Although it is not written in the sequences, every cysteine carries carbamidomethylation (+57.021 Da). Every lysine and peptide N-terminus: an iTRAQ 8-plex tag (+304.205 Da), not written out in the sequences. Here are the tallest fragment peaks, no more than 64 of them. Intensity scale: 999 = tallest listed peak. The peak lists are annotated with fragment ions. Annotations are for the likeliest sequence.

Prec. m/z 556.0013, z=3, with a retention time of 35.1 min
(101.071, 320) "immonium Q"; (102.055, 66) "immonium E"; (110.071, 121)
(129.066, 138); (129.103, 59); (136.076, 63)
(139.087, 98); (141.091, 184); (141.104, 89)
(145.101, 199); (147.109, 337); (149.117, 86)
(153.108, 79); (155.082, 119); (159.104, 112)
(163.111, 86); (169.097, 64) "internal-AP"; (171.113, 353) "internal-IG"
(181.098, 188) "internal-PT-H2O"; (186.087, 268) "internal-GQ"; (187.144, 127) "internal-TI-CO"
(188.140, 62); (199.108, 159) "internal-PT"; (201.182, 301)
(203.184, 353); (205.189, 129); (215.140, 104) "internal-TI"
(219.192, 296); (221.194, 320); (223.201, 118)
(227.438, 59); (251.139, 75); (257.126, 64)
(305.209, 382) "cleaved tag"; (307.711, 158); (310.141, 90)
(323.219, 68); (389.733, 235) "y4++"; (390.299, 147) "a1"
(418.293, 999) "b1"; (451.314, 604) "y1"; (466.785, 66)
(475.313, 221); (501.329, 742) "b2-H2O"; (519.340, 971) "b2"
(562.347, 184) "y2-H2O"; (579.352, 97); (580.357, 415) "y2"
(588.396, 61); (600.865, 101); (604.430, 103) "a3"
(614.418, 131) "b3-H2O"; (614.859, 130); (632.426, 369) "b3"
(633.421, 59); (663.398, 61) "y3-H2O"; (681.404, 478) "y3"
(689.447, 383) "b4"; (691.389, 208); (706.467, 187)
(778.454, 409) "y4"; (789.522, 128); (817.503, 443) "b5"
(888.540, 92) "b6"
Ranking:
1. ITIGQAPTEK [near certain]
Elemental formula: C60[13C]14H128N18[15N]2O22; Precursor mass error: -6.1 ppm; Backbone bonds with an ion: 9 of 9; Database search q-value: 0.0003; Precursor neutral mass: 1664.982 Da; Order taken from the database: none

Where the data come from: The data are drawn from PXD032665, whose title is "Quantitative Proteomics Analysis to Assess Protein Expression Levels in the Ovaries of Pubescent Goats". Sample organism: Capra hircus. The sample: strain: Anhui white goat; material: ovary; itraq mix: prepubertal and pubertal ovaries. The proteins were cleaved with trypsin. Spectra from Q Exactive HF.